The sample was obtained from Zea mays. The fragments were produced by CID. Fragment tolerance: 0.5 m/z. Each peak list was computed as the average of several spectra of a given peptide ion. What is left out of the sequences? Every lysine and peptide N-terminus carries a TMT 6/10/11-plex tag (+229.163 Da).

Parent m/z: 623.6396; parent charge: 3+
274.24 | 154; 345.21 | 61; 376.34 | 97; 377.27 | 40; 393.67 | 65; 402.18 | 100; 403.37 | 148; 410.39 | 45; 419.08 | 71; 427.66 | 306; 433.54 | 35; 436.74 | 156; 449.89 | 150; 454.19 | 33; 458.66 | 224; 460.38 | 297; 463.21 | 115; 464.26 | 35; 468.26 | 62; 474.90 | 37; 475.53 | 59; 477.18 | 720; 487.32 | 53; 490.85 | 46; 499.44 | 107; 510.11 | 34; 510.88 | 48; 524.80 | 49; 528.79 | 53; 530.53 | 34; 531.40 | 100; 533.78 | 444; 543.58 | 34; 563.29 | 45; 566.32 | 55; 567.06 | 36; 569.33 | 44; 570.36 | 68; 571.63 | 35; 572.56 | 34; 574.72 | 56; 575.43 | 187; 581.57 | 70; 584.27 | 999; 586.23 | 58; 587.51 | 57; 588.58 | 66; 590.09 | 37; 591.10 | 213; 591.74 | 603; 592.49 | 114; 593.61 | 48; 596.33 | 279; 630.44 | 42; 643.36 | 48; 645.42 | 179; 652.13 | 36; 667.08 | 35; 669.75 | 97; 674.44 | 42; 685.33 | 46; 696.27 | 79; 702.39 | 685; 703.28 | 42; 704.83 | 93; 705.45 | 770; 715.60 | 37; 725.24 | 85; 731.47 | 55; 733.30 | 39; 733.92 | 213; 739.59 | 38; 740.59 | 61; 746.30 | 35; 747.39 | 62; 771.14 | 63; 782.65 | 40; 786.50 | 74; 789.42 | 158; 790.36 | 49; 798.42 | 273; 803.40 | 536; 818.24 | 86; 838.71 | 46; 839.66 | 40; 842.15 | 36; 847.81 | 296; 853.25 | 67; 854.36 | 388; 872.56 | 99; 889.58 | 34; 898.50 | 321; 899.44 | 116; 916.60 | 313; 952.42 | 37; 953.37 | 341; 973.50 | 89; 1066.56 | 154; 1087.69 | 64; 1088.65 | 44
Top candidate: M[Oxidation]SQM[Oxidation]DVLTGNAGEVR
Probability: 99%
Runners-up: none found
PTMs: oxidation on M1 and oxidation on M4
Marked peaks: 274.24 y2; 403.37 y3; 460.38 y4; 531.40 y5; 645.42 y6; 702.39 y7; 803.40 y8; 402.18 y8^2+; 916.60 y9; 458.66 y9^2+; 854.36 b5; 953.37 b6; 1066.56 b7; 533.78 b7^2+; 584.27 b8^2+; 669.75 b10^2+; 705.45 b11^2+; 733.92 b12^2+; 798.42 b13^2+; 847.81 b14^2+; 449.89 y9-H2O^2+; 499.44 y10-H2O^2+; 789.42 b13-H2O^2+; 703.28 y7 isotope